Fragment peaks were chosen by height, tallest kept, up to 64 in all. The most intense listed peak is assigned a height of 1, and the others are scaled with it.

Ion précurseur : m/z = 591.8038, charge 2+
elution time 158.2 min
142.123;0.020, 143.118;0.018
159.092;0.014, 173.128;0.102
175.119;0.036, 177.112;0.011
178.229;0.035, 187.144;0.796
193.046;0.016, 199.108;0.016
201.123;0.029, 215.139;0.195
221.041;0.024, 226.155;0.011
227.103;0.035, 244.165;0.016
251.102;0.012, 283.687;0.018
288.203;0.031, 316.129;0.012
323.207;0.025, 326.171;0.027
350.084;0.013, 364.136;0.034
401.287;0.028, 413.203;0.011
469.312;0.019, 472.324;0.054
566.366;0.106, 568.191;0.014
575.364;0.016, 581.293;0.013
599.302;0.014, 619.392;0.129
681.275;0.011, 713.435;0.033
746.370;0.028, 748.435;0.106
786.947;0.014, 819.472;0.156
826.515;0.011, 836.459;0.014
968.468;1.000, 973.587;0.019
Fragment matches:
175.119 → y1
187.144 → a2
193.046 → internal C[+45.9877]A-CO
215.139 → b2
221.041 → internal C[+45.9877]A
288.203 → y2
350.084 → internal C[+45.9877]AE
364.136 → b3
401.287 → y3
472.324 → y4
619.392 → y5
748.435 → y6
819.472 → y7
968.468 → y8
Potential peptides:
* TIC[+45.9877]AEFAILR: 0.99
Modifications: methylthio (MMTS) blocking on C3 | Molecular formula: C52H87N13O14S2 | Precursor error: -0.5 ppm | Intensity explained: 78% | Backbone bonds with an ion: 8 of 9 | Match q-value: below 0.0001 | Protein match: U5 small nuclear ribonucleoprotein 200 kDa helicase (Snrnp200, Q6P4T2) | Protein positions: 1357-1366 | Organism: Mus musculus | Stretches of unproven order: T1-I2

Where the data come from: Species: Mus musculus. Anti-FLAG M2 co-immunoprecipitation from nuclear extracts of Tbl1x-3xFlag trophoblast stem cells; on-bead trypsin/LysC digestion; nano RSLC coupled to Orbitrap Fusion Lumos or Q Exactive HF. The sample: strain: TSGFP trophoblast stem cell line; material: trophoblast stem cells; genotype: Tbl1x-3xFlag overexpression; treatment: PD0325901; dose: 3 µM; extract: anti-FLAG co-immunoprecipitation of nuclear extract, on-bead digest; method: Orbitrap Fusion Lumos. Protease used: trypsin. Peptide fragmentation: HCD.